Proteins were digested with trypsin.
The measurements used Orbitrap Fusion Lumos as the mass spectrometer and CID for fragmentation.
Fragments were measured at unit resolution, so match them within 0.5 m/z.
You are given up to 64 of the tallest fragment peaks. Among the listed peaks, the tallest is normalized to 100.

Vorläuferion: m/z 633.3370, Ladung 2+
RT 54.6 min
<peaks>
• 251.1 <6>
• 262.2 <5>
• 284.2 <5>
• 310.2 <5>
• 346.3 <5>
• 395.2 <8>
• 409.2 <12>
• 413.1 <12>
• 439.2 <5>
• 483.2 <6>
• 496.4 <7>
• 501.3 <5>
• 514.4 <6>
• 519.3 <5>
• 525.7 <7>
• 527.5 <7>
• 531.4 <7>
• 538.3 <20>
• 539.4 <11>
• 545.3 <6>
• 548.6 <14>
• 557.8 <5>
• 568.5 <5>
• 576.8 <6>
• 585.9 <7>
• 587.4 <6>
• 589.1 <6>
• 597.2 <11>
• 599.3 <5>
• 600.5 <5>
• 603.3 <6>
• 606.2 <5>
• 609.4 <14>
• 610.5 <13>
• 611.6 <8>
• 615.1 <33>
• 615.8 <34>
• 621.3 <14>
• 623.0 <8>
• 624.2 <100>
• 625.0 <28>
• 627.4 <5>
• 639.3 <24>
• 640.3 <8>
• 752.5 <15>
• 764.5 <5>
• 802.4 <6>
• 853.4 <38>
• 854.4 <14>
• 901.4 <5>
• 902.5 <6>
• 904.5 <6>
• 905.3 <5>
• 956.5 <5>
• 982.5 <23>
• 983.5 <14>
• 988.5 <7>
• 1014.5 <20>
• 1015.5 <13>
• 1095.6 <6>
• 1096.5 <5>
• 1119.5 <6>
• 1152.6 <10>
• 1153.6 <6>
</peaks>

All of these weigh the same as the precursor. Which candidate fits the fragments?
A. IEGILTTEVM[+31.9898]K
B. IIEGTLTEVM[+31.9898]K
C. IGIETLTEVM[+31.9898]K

C

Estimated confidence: 90%
Fragment annotation: 310.2 y2 +M[+31.9898]K, 409.2 y3 +V, 538.3 y4 +E, 639.3 y5 +T, 752.5 y6 +L, 853.4 y7 +T, 982.5 y8 +E, 1095.6 y9 +I, 548.6 y9^2, 1152.6 y10 +G, 576.8 y10^2, 284.2 b3 +IGI, 514.4 b5 +ET, 627.4 b6 +L, 956.5 b9 +TEV, 1119.5 b10 +M[+31.9898], 621.3 y5-H2O, 395.2 b4-H2O, 496.4 b5-H2O, 609.4 b6-H2O, 624.2 p-H2O^2, 640.3 y5+i, 854.4 y7+i, 983.5 y8+i, 1096.5 y9+i, 1153.6 y10+i